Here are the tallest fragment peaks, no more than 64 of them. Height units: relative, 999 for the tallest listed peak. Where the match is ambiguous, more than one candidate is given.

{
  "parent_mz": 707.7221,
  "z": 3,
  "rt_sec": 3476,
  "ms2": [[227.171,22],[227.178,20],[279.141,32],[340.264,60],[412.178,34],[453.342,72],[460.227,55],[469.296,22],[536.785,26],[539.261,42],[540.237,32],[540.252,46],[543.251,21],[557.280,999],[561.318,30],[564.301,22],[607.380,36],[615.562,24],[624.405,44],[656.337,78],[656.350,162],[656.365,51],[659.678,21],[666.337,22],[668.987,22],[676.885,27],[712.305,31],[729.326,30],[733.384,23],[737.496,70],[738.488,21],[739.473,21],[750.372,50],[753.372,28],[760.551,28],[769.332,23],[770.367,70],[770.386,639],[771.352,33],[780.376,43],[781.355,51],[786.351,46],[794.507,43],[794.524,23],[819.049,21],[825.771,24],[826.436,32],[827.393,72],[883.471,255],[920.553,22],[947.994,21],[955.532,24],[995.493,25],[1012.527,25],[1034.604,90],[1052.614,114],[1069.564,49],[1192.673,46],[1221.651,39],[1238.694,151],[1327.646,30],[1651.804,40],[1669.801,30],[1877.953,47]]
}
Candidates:
1) IIILGNLGGSNWINVPNNGR, 0.99
Modifications: none
Calculated monoisotopic mass: 2120.1491 Da
Intensity explained: 71%
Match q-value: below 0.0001
Observed mass: 2120.144 Da
Residues the ladder does not order: G5-N6, G9-N11, N17-R20
Labelled peaks: 557.280 y5; 770.386 y7; 883.471 y8; 656.350 y6; 1238.694 b12; 1052.614 b11; 1034.604 b11-H2O; 453.342 b4; 737.496 b7; 340.264 b3; 460.227 y4; 1069.564 y9; 1877.953 y18-NH3; 540.252 y5-NH3; 624.405 b6; 794.507 b8; 1651.804 y16-NH3; 1221.651 b12-NH3; 607.380 b6-NH3; 279.141 y5(2+); 1327.646 y12; 753.372 y7-NH3; 920.553 b10-H2O; 947.994 y18(2+); 227.178 b2

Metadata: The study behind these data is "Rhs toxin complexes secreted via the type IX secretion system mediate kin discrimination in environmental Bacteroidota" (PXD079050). Source organism: Chryseobacterium nematophagum. The peptides come from proteins digested with trypsin. MS used: timsTOF HT.